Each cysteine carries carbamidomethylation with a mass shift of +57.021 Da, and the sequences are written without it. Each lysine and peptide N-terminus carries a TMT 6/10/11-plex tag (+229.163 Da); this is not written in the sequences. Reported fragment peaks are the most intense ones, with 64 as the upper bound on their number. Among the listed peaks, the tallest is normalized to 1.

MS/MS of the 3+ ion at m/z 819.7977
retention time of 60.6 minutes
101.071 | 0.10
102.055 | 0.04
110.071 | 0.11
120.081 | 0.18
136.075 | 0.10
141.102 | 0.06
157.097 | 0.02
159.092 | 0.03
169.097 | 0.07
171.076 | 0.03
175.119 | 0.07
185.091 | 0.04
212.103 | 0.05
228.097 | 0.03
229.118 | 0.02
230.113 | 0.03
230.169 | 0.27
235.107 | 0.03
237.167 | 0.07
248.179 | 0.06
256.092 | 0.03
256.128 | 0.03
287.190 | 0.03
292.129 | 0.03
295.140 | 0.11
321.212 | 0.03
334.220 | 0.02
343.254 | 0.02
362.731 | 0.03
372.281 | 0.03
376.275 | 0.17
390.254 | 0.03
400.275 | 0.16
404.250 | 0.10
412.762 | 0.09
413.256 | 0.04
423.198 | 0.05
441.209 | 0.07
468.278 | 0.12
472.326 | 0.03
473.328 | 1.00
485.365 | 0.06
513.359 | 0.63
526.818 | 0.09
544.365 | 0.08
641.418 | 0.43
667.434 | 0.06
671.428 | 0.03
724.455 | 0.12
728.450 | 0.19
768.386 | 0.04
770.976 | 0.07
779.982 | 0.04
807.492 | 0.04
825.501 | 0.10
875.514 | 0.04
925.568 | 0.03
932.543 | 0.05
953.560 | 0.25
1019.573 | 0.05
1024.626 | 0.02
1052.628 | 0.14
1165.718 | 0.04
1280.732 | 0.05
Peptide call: GLLPGGTQVLDGTSGFSPAPK
Est. probability: 0.99
Competing matches: none
Modifications: only the fixed ones
Formula: C105[13C]8H183N25[15N]2O33
Calculated monoisotopic mass: 2456.3681 Da
Cleavages seen: 18 of 20
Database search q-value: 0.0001
Protein match: Cyclin-L2 (CCNL2, Q96S94)
Observed mass: 2456.371 Da
Ions assigned: imm(Q) (101.071), imm(F) (120.081), internal-PA-CO (141.102), internal-SP-CO (157.097), internal-PA (169.097), internal-SP (185.091), internal-PGG (212.103), internal-LD (229.118), internal-TQ (230.113), cleaved tag (230.169), internal-FS (235.107), y2++ (237.167), internal-SPA (256.128), b1+ (287.190), internal-SGF (292.129), y4++ (321.212), a2+ (372.281), y1+ (376.275), b2+ (400.275), internal-PGGTQ (441.209), y2+ (473.328), a3+ (485.365), b3+ (513.359), y3+ (544.365), y4+ (641.418), b5+ (667.434), b6+ (724.455), y5+ (728.450), b7-H2O+ (807.492), b7+ (825.501), y6+ (875.514), a8+ (925.568), y7+ (932.543), b8+ (953.560), y8+ (1019.573), b9+ (1052.628), b10+ (1165.718), b11+ (1280.732)

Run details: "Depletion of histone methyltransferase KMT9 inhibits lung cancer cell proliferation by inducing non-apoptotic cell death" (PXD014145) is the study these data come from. The sample originates from Homo sapiens. Cells lysed in RapiGest/HEPES, reduced (DTT), alkylated (iodoacetamide), two-step trypsin digestion, iST desalting, TMT-10plex labelling, high-pH reversed-phase fractionation; nanoLC C18 on Q Exactive Plus, DDA top-10. Proteins were proteolysed with trypsin. The method of fragmentation was HCD.